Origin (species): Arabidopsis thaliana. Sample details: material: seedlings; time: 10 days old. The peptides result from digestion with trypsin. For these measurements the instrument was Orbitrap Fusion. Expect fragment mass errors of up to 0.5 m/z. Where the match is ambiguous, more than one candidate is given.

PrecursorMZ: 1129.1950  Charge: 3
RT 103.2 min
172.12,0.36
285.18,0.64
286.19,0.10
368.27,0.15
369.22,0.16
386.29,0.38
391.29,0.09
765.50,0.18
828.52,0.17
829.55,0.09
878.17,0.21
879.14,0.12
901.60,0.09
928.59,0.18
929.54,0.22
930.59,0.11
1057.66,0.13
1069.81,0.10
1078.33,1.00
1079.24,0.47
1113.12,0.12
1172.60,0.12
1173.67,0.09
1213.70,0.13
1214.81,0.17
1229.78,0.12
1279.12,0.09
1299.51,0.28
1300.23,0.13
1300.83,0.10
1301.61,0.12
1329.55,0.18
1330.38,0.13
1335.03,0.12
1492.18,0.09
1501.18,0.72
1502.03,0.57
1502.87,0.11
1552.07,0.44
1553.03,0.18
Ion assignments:
y25++: 1501.18
b3: 285.18
b4: 386.29
b2: 172.12
b9: 929.54
y15++: 878.17
y8 or y16++: 928.59
y22++: 1329.55
y7: 765.50
b4-NH3: 369.22
b4-H2O: 368.27
y9: 1057.66
b11: 1213.70
y10: 1172.60
y11: 1301.61
b21++: 1229.78
b9 M+1: 930.59
y10 M+1: 1173.67
a9: 901.60
y3: 391.29
Top hit: NGITPFVTVFHW(+15.99)DTPQDLEDEYGGFLSER
Certainty: 0.60
Competing matches: NGITPFVTVFH(+15.99)WDTPQDLEDEYGGFLSER (prob. 0.10)
The doubt is over which residue is modified.
Measured neutral mass: 3384.563 Da